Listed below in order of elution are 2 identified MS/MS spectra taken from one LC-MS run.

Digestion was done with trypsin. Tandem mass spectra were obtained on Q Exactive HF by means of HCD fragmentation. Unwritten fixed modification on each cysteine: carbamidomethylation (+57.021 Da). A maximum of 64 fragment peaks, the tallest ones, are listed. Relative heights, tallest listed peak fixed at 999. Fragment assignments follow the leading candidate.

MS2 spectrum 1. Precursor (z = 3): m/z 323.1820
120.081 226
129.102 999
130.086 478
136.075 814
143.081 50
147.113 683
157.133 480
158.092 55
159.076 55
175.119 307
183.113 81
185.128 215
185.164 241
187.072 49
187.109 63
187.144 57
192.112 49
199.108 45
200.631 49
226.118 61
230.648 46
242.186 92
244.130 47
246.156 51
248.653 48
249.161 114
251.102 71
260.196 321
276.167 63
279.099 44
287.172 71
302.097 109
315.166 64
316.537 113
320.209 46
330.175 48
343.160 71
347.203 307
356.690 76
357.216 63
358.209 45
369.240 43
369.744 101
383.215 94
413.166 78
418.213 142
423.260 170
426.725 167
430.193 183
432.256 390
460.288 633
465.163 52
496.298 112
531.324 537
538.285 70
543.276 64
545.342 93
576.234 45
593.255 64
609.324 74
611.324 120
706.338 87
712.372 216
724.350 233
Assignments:
147.113 y1
260.196 y2
423.260 y3
538.285 y4
609.324 y5
724.350 y6
426.725 y7++
242.186 b2
357.216 b3
543.276 b5
706.338 b6
129.102 y1-H2O
130.086 y1-NH3
418.213 y7-NH3++
302.097 int DAD
315.166 int KDA
430.193 int KDAD
465.163 int DADY
136.075 immonium Y
Matches:
* IKDADYLK via the M+2 peak: confident, 99%
Monoisotopic mass: 964.5229 Da | Cleavages seen: 7 of 7

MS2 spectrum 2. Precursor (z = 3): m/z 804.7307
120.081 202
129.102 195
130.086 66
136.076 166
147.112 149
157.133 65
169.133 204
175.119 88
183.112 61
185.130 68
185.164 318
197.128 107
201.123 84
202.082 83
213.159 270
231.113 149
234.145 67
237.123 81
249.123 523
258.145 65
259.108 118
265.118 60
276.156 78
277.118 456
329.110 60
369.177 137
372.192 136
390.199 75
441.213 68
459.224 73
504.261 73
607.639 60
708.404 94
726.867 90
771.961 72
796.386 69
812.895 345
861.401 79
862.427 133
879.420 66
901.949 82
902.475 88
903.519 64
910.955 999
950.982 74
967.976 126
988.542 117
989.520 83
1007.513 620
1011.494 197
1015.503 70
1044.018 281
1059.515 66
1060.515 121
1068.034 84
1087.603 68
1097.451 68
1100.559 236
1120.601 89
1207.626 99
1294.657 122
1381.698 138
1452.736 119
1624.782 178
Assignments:
147.112 y1
276.156 y2
708.404 y5
1007.513 y8
504.261 y8++
1120.601 y9
1207.626 y10
1294.657 y11
1381.698 y12
1452.736 y13
726.867 y13++
1624.782 y15
812.895 y15++
862.427 y16++
910.955 y17++
967.976 y18++
1011.494 y19++
1068.034 y20++
277.118 b2
390.199 b3
129.102 y1-H2O
130.086 y1-NH3
258.145 y2-H2O
901.949 y17-H2O++
259.108 b2-H2O
372.192 b3-H2O
459.224 b4-H2O
1059.515 b20-H2O++
249.123 a2
169.133 int PV-CO
183.112 int LS-H2O
197.128 int PV
201.123 int LS
202.082 int SN
369.177 int PVGD
120.081 immonium F
136.076 immonium Y
Matches:
* EFLSNPVGDASSSLPSDRYIEK via the M+1 peak: confident, 99%
Monoisotopic mass: 2410.1652 Da | Cleavages seen: 15 of 21 | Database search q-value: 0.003